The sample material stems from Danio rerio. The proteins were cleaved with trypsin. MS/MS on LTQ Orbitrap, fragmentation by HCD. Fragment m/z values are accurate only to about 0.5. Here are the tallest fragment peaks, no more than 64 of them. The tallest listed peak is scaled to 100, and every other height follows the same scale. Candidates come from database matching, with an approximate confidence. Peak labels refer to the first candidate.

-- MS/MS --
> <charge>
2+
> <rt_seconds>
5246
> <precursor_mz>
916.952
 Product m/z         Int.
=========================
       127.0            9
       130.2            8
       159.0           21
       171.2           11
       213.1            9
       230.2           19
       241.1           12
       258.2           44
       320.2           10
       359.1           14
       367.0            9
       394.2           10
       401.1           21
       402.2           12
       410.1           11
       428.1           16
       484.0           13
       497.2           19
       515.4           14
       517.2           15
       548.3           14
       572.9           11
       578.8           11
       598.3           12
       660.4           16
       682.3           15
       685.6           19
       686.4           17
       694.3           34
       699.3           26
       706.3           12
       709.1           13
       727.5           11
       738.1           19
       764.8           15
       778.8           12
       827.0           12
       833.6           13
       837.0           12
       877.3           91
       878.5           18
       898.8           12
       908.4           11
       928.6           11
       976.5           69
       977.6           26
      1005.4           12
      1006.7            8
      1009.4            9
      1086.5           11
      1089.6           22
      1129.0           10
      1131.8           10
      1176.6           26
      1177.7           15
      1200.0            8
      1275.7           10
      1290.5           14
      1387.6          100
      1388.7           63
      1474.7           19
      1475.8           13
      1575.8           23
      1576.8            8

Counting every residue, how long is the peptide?
Its length is 16 residues.

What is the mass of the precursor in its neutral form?
In daltons, 1831.889, from (m/z − 1.00728) × 2.

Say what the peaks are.
230.2 (a2), 258.2 (b2), 359.1 (b3), 428.1 (b4-H2O), 694.3 (y12^2+), 738.1 (y13^2+), 877.3 (y7), 878.5 (y7 isotope), 976.5 (y8), 977.6 (y8 isotope), 1089.6 (y9), 1176.6 (y10), 1177.7 (y10 isotope), 1290.5 (y11), 1387.6 (y12), 1388.7 (y12 isotope), 1474.7 (y13), 1475.8 (y13 isotope), 1575.8 (y14), 1576.8 (y14 isotope)

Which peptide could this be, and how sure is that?
WATSPNSLVSLNEVC[Carbamidomethyl]R (almost certain)